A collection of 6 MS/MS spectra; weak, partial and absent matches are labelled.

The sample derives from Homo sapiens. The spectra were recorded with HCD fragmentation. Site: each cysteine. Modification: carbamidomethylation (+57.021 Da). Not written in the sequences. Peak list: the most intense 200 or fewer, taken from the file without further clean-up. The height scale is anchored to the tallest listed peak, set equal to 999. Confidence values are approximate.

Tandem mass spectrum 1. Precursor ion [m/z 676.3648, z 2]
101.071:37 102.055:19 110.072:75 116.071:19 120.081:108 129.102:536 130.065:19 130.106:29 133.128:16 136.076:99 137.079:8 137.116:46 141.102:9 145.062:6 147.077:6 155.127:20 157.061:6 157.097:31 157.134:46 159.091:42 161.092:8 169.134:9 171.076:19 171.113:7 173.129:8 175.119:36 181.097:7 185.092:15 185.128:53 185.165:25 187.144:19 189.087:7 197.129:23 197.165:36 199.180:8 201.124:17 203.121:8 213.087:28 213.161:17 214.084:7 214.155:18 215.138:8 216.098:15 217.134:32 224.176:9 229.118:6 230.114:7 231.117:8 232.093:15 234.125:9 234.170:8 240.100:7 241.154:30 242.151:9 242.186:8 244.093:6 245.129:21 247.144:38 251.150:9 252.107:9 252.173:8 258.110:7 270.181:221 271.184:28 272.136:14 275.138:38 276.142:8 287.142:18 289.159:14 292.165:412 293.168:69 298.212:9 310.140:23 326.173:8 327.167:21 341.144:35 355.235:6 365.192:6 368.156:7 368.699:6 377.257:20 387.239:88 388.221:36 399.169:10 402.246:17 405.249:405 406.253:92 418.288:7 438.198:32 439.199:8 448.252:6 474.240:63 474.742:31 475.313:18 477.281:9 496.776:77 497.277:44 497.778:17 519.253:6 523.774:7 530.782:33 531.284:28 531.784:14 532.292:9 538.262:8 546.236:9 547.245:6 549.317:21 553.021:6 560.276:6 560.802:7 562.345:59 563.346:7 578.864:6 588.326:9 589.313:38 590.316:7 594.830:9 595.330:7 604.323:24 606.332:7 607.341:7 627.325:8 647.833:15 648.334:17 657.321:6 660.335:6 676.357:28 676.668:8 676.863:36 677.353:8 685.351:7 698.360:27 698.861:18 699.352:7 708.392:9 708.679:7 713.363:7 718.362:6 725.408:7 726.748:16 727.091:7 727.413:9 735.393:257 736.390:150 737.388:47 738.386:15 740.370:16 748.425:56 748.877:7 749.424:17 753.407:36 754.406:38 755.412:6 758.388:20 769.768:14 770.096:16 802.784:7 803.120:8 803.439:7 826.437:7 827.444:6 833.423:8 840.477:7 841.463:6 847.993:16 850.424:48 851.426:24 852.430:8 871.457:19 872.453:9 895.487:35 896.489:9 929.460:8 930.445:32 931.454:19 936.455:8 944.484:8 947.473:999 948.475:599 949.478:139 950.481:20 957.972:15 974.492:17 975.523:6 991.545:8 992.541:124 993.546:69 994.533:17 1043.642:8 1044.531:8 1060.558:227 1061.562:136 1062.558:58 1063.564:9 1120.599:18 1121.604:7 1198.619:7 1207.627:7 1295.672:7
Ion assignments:
947.473 → y7
948.475 → y7 13C
292.165 → b2
405.249 → b3
735.393 → y5
1060.558 → y8
736.390 → y5 13C
949.478 → y7 13C2
1061.562 → y8 13C
120.081 → imm. F
136.076 → imm. Y
406.253 → b3 13C
387.239 → b3-H2O
293.168 → b2 13C
474.240 → y7^2+
1062.558 → y8 13C2
850.424 → y6
737.388 → y5 13C2
159.091 → imm. W
275.138 → b2-NH3
175.119 → y1
676.863 → precursor^2+ 13C
388.221 → b3-NH3
530.782 → y8^2+
930.445 → y7-NH3
474.742 → y7^2+ 13C
213.087 → internal-PD
676.357 → precursor^2+
531.284 → y8^2+ 13C
851.426 → y6 13C
549.317 → y4
950.481 → y7 13C3
377.257 → a3
931.454 → y7-NH3 13C
402.246 → y3
185.092 → internal-PD-CO
738.386 → y5 13C3
272.136 → y2-NH3
531.784 → y8^2+ 13C2
289.159 → y2
399.169 → internal-PDW
1063.564 → y8 13C3
546.236 → internal-PDWF
594.830 → y9^2+
137.079 → imm. Y 13C
929.460 → y7-H2O
276.142 → b2-NH3 13C
852.430 → y6 13C2
326.173 → internal-IPD
242.186 → internal-KI
595.330 → y9^2+ 13C
523.774 → b8-NH3^2+
718.362 → y5-NH3
547.245 → internal-PDWF 13C
Putative peptide: YKIPDWFLNR [almost certain]
Mods: none
Organism: Homo sapiens
Precursor neutral mass: 1350.715 Da

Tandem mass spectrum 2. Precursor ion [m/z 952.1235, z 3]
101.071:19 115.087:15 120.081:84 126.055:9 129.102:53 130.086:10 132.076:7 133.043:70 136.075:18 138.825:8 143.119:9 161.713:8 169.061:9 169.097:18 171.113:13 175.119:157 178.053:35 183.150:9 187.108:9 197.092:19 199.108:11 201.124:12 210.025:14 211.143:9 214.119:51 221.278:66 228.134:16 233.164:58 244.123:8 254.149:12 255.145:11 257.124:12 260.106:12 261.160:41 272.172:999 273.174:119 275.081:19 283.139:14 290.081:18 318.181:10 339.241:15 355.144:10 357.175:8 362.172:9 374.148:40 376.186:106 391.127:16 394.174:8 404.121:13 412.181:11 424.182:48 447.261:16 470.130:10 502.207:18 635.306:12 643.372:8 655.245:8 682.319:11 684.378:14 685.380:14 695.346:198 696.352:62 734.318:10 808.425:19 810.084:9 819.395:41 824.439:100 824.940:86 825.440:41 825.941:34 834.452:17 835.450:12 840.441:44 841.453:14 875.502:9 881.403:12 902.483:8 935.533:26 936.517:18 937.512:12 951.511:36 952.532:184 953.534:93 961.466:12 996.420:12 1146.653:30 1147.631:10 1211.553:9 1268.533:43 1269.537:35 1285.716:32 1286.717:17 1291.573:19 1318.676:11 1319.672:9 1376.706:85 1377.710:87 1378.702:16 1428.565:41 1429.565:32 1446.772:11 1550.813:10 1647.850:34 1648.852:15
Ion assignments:
272.172 → y2
695.346 → y6
175.119 → y1
273.174 → y2 13C
824.439 → y14^2+
824.940 → y14^2+ 13C
120.081 → imm. F
133.043 → imm. C(cam)
696.352 → y6 13C
214.119 → b2
424.182 → internal-PPND
825.440 → y14^2+ 13C2
374.148 → b3
825.941 → y14^2+ 13C3
1647.850 → y14
1146.653 → y10
808.425 → y7
101.071 → imm. Q
197.092 → b2-NH3
275.081 → internal-NC
1291.573 → b22^2+
502.207 → internal-PPCF
936.517 → y8
290.081 → internal-CE
391.127 → internal-CET
228.134 → internal-VQ
339.241 → internal-PLK
1648.852 → y14 13C
404.121 → internal-NCE
257.124 → internal-QQ
937.512 → y8 13C
260.106 → internal-CV
255.145 → y2-NH3
1550.813 → y13
355.144 → internal-PPC
183.150 → internal-PL-CO
211.143 → internal-PL
Putative peptide: VNCETSCVQQPPCFPLKIPPNDPR picked at isotope +1 [highly likely]
Mods: only the fixed ones
Organism: Homo sapiens
Precursor neutral mass: 2853.349 Da (M+1 peak)

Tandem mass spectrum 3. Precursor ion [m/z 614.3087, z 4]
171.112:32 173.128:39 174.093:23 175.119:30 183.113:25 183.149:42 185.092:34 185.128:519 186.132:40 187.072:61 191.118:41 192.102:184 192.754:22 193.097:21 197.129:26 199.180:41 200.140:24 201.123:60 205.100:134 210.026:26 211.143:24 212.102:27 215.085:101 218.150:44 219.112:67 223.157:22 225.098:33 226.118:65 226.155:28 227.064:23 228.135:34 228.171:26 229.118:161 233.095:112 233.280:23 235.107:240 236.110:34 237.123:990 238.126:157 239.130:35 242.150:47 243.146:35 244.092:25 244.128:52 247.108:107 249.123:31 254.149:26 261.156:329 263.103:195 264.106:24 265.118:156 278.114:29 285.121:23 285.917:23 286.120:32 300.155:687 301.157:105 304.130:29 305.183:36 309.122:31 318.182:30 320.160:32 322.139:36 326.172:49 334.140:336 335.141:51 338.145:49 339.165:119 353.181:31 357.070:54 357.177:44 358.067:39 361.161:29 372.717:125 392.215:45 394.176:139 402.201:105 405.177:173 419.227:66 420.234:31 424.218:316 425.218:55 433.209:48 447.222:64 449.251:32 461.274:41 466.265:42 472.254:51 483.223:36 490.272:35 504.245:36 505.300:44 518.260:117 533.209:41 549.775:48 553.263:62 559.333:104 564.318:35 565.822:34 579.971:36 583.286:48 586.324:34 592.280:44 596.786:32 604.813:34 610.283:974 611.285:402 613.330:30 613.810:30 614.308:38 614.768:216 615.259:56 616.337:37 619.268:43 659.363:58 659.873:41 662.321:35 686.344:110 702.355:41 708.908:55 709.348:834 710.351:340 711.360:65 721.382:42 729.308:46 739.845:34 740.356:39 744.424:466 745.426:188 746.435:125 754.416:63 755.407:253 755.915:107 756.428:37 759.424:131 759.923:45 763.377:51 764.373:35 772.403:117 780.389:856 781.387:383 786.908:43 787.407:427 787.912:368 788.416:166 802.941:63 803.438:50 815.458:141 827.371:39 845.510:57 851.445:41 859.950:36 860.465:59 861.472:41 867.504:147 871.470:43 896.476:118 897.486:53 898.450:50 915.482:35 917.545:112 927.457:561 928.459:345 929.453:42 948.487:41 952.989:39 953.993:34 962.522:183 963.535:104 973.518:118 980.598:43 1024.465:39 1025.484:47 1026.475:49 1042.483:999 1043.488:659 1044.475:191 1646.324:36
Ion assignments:
1042.483 → y9
610.283 → y5
780.389 → y7
709.348 → y6
300.155 → internal-ALD
1043.488 → y9 13C
927.457 → y8
611.285 → y5 13C
781.387 → y7 13C
928.459 → y8 13C
710.351 → y6 13C
334.140 → internal-DFA
261.156 → y2
424.218 → y3
301.157 → internal-ALD 13C
711.360 → y6 13C2
447.222 → internal-ALDF
553.263 → y4
187.072 → b2
425.218 → y3 13C
244.128 → y2-NH3
335.141 → internal-DFA 13C
433.209 → internal-DFAV
357.177 → internal-AVGE
1024.465 → y9-H2O
243.146 → y2-H2O
228.135 → internal-AVG
318.182 → internal-FAV
Putative peptide: DASVEEEGVRRALDFAVGEYNK [highly likely]
Mods: none
Organism: Homo sapiens
Precursor neutral mass: 2453.206 Da

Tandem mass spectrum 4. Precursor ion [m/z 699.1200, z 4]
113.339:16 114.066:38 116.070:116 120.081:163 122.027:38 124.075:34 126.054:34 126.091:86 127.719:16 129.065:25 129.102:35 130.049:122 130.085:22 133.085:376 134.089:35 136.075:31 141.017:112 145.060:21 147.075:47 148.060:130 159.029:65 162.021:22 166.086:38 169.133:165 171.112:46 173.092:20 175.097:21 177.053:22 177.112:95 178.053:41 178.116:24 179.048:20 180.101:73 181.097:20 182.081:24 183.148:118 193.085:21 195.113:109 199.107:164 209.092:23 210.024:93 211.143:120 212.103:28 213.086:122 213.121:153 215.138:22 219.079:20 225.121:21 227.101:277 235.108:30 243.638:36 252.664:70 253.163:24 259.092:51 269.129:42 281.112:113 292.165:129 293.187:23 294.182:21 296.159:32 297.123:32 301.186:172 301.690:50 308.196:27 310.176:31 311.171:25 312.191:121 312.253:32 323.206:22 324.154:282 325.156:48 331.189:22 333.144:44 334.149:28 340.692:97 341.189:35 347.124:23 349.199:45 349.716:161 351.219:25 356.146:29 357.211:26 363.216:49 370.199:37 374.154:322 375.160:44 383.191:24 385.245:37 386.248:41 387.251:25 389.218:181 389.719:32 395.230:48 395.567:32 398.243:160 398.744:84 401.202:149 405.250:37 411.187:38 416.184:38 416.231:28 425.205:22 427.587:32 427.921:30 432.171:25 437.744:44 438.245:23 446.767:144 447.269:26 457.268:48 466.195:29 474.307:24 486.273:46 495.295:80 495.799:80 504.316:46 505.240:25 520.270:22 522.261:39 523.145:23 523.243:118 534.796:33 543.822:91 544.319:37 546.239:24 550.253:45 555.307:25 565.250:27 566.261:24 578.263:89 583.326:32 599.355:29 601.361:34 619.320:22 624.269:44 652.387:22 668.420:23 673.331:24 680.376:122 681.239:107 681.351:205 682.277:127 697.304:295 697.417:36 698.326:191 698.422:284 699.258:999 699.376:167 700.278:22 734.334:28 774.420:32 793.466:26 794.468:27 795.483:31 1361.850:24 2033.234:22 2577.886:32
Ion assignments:
389.218 → y4-H2O
213.121 → y2
292.165 → y3-H2O
130.049 → b1
116.070 → y1
195.113 → y2-H2O
310.176 → y3
Putative peptide: [+42.0106]-SSSLDISAQPPPPPPPPPPPPPPPPPPP [about even]
Precursor neutral mass: 2792.451 Da

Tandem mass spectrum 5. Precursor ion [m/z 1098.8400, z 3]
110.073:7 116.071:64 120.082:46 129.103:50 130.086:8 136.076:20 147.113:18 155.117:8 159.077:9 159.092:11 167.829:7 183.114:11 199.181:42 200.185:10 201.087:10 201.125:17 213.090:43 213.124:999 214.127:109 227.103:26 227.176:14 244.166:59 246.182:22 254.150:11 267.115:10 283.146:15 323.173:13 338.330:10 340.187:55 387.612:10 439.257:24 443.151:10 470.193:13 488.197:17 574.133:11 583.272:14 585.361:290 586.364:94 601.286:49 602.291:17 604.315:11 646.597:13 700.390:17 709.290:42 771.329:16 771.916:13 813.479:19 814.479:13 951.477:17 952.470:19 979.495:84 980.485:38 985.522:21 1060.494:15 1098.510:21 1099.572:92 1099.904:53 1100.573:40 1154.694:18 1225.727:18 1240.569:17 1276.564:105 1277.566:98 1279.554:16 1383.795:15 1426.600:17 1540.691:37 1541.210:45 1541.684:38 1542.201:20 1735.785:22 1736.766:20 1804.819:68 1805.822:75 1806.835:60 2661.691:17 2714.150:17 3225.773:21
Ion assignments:
585.361 → y5
586.364 → y5 13C
129.103 → y1-H2O
120.082 → imm. F
246.182 → y2
985.522 → y9
136.076 → imm. Y
813.479 → y7
147.113 → y1
700.390 → y6
814.479 → y7 13C
130.086 → y1-NH3
Putative peptide: LVFEFCDQDLKKYFDSCNGDLDPEIVK [about even]
Precursor neutral mass: 3293.498 Da

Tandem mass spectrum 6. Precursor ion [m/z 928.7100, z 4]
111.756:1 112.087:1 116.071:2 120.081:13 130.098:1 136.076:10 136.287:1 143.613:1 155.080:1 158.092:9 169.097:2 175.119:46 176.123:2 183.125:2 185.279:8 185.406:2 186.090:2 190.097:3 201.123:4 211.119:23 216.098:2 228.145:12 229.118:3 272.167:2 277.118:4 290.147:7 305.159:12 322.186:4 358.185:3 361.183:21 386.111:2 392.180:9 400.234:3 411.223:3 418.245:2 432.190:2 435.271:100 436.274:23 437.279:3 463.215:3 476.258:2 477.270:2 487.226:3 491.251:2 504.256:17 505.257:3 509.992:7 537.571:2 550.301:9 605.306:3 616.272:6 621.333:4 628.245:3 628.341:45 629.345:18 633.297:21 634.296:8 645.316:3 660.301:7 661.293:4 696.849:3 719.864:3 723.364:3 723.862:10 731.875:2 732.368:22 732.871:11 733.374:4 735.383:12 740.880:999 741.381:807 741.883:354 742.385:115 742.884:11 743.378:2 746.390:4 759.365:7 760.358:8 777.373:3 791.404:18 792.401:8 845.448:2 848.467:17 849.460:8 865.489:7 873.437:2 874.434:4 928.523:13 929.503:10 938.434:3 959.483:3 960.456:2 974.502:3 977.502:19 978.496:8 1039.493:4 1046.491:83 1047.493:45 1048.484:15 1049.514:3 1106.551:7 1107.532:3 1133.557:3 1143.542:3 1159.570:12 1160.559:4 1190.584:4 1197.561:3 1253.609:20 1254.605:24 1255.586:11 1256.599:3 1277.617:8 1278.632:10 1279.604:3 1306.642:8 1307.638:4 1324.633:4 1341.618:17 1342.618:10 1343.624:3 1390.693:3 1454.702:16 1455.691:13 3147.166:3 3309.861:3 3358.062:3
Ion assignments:
740.880 → y12^2+
741.381 → y12^2+ 13C
741.883 → y12^2+ 13C2
742.385 → y12^2+ 13C3
435.271 → y3
175.119 → y1
1254.605 → y10 13C
436.274 → y3 13C
732.368 → y12-NH3^2+
1253.609 → y10
977.502 → y8
848.467 → y7
504.256 → internal-ARFE
120.081 → imm. F
305.159 → y2-NH3
228.145 → internal-RA
735.383 → y6
732.871 → y12-NH3^2+ 13C
136.076 → imm. Y
550.301 → y4
158.092 → y1-NH3
978.496 → y8 13C
1106.551 → y9
322.186 → y2
277.118 → internal-FE
621.333 → y5
201.123 → internal-SL
733.374 → y12-NH3^2+ 13C2
505.257 → internal-ARFE 13C
959.483 → y8-H2O
696.849 → y11-NH3^2+
1107.532 → b19-H2O^2+
229.118 → internal-ID
437.279 → y3 13C2
463.215 → internal-LYEG
1143.542 → b20-NH3^2+
731.875 → y12-H2O^2+
418.245 → y3-NH3
176.123 → y1 13C
112.087 → imm. R-NH3
Putative peptide: [+42.0106]-SIEIDSLYEGVDFYTSITRARFEELNADLFR [about even]
Precursor neutral mass: 3710.811 Da